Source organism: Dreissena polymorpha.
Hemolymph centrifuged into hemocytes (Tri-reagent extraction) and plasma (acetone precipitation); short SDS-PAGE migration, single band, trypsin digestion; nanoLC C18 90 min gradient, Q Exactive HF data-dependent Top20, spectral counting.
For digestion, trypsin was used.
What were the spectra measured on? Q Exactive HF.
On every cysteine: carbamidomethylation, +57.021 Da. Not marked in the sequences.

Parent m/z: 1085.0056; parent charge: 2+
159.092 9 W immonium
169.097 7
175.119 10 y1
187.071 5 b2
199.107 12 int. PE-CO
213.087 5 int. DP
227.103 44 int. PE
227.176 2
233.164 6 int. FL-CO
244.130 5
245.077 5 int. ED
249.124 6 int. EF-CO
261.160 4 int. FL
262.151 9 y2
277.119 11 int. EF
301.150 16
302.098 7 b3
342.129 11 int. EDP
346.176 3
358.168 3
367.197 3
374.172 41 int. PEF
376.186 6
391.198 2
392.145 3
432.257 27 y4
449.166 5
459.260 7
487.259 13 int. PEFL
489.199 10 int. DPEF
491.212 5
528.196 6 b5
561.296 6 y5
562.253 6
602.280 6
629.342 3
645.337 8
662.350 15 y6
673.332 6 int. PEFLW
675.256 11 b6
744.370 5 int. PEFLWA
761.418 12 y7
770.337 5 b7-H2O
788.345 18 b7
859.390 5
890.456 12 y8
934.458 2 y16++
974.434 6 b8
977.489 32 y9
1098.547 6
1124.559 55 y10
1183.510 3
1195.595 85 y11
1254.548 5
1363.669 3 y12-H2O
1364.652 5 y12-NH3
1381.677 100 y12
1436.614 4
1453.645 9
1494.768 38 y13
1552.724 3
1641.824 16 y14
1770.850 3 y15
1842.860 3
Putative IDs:
#1 GEDPEFLWAFSEVTEGISR | 99%
Chemical formula: C98H141N23O33
Theoretical neutral mass: 2168.0062 Da
Mass error: -4.4 ppm
Matched intensity: 84%
Cleavages seen: 16 of 18
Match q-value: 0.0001
Residues the ladder does not order: G1-E2, G16-I17